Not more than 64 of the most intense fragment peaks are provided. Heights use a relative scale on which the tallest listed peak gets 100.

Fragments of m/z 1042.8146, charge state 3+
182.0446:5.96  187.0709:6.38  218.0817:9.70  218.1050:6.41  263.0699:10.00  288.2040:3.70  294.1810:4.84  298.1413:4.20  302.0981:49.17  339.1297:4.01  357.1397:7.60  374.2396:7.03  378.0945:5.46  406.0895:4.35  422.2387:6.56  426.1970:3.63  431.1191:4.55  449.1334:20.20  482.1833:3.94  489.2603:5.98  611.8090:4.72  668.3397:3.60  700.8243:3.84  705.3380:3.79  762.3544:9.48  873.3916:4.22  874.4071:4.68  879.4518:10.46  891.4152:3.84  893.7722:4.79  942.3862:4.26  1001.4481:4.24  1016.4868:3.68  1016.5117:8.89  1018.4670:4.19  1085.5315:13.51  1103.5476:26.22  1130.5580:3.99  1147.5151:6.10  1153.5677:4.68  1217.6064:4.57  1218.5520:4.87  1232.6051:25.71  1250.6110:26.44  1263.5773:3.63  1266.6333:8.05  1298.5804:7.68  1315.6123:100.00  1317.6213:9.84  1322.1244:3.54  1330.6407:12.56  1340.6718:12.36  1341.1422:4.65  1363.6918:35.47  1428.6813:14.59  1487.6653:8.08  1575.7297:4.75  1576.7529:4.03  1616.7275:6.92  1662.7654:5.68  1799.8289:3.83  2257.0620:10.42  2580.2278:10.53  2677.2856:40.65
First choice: ADDM[Oxidation]PPVQGTVAEHSFLPAEQQGSEDNLK (confidence 99%)
Formula: C132H204N36O50S; Calculated mass: 3125.4248 Da; Precursor mass error: -0.9 ppm; Matched intensity: 50%; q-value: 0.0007; Protein: Biorientation of chromosomes in cell division protein 1-like 1 (BOD1L1, Q8NFC6); Measured neutral mass: 3125.422 Da
Peak identities: y12 1315.6123, b3 302.0981, b4 449.1334, y13 1428.6813, y25-H2O++ 1330.6407, y21 2257.0620, int DM[Oxidation] 263.0699, y7 762.3544, b15-CH4SO 1487.6653, y12-NH3 1298.5804, y3 374.2396, int PPVQ 422.2387, b2 187.0709, y10 1147.5151, y4 489.2603, y15 1662.7654, int DDM[Oxidation] 378.0945, y11 1218.5520, int PPV 294.1810, y14 1575.7297, b4-H2O 431.1191, y9-NH3 1001.4481, y8-NH3 873.3916, y9 1018.4670, b5-CH4SO 482.1833, y16-H2O++ 891.4152, y16 1799.8289, y6 705.3380, int PAEQ 426.1970, b13-CH4SO 1263.5773

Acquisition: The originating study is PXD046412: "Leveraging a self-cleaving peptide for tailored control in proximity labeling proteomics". The sample was prepared from Homo sapiens. Experimental condition: material: cells; extract: streptavidin pull-down of biotinylated proteins. The sample was digested using trypsin. The mass spectrometer used for acquisition was Q Exactive HF. Where isotope peaks gave a fragment's charge, it was converted to its singly charged m/z.